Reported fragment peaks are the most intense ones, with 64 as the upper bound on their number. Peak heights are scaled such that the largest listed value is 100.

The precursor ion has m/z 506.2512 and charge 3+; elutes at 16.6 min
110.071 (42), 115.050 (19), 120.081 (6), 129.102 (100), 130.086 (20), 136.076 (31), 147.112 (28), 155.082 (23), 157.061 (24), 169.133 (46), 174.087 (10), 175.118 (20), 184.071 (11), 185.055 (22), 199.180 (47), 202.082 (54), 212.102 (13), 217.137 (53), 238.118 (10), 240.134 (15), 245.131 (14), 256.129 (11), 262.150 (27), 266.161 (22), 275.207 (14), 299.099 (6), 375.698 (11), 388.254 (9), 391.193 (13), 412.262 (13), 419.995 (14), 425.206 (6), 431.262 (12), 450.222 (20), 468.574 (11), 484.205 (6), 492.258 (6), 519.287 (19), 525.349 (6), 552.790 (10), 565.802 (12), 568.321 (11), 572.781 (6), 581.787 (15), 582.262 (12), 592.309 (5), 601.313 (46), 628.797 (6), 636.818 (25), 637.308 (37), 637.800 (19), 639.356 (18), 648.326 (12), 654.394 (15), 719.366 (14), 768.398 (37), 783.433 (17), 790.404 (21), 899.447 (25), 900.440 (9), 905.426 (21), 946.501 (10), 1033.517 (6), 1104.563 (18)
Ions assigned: {"y1": 147.112, "y2": 275.207, "y3": 412.262, "y4": 525.349, "y5": 654.394, "y6": 783.433, "y7": 946.501, "y9": 1104.563, "y9 2+": 552.790, "y10 2+": 601.313, "b2": 202.082, "y1-H2O": 129.102, "y1-NH3": 130.086, "y10-H2O 2+": 592.309, "b2-H2O": 184.071, "b2-NH3": 185.055, "b3-NH3": 299.099, "a2": 174.087, "internal-PGT-H2O": 238.118, "internal-PGT": 256.129, "imm(H)": 110.071, "imm(Y)": 136.076}
What it could be: {"SNNPGTYEELHKK": "99%"}
Modified residues: none
Formula: C65H101N19O23
Intensity explained: 40%
Backbone bonds with an ion: 10 of 12
From protein: Uncharacterized protein (DPMN_079866, A0A9D4BIQ5)
Protein's organism: Dreissena polymorpha
Likely interfering peptide: LLQEKDAAEKESR (3+), giving y1 175.118, y2 262.150, y3 391.193, y4 519.287, y5 648.326, y6 719.366, y7 790.404, y8 905.426

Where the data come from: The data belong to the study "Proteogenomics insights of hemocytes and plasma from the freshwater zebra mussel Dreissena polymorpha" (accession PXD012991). The sample under study is from Dreissena polymorpha. Digest: trypsin. Instrument: Q Exactive.